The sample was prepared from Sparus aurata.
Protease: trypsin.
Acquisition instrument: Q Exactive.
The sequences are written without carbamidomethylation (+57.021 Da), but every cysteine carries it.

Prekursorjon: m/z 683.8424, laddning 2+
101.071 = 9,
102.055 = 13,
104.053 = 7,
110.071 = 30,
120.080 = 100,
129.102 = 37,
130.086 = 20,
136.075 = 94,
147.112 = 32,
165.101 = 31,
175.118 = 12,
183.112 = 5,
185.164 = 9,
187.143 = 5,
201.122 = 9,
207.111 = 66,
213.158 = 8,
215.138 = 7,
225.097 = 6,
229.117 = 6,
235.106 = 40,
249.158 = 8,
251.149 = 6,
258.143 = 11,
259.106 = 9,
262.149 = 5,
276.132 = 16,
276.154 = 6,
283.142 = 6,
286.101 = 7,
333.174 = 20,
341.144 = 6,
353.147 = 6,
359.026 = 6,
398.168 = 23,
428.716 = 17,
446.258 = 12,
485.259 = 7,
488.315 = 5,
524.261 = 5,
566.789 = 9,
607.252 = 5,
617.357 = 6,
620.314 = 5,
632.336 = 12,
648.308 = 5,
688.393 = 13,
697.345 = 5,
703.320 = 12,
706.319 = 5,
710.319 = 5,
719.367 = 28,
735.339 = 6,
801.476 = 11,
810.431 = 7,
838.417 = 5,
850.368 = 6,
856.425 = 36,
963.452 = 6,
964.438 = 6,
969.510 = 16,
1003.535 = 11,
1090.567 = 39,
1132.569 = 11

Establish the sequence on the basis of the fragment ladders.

Precursor: m/z 683.8424; charge: 2+; neutral mass: 1365.670 Da.

y series, reading in from the C-terminus, initial value water plus a proton (19.018):
y1 147.112: +128.094 = K
y2 276.154: +129.042 = E
y3 333.174: +57.020 = G
y4 446.258: +113.084 = L/I
y5 632.336: +186.078 = W
y6 719.367: +87.031 = S
y7 856.425: +137.058 = H
y8 969.510: +113.085 = L/I
y9 1132.569: +163.059 = Y
Difference between MH+ and the last y ion: 234.11 = a gap (could be A + Y, or F + S, or H + P, in either order)

b series (read from the N-terminus; start 1.007, a proton):
b2 235.106: +234.099 = a gap (could be A + Y, or F + S, or H + P, in either order)
b3 398.168: +163.062 = Y
b5 648.308: +250.140 = a gap (could be H + L/I, in either order)
b6 735.339: +87.031 = S

Partial sequence: <gap 234.099>YLHSWLGEK. L is written for L/I.

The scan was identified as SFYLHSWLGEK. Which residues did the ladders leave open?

The gap of 234.099 is SF, calculated 234.100.
The peptide's calculated mass is 1365.672 Da.

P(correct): 99%
Peak annotations:
  147.112 y1
  276.154 y2
  333.174 y3
  446.258 y4
  632.336 y5
  719.367 y6
  856.425 y7
  428.716 y7(2+)
  969.510 y8
  485.259 y8(2+)
  1132.569 y9
  566.789 y9(2+)
  235.106 b2
  398.168 b3
  648.308 b5
  735.339 b6
  129.102 y1-18
  130.086 y1-17
  258.143 y2-18
  838.417 y7-18
  207.111 a2
  620.314 a5
  225.097 int(HS)
  251.149 int(LH)
  524.261 int(LHSW)
  102.055 imm(E)
  110.071 imm(H)
  120.080 imm(F)
  136.075 imm(Y)
Probable co-eluting peptide: FQSSDLAELISR [z=2] - y1 175.118, y2 262.149, b2 276.132, y4 488.315, y5 617.357, y6 688.393, y7 801.476, y9 1003.535, y10 1090.567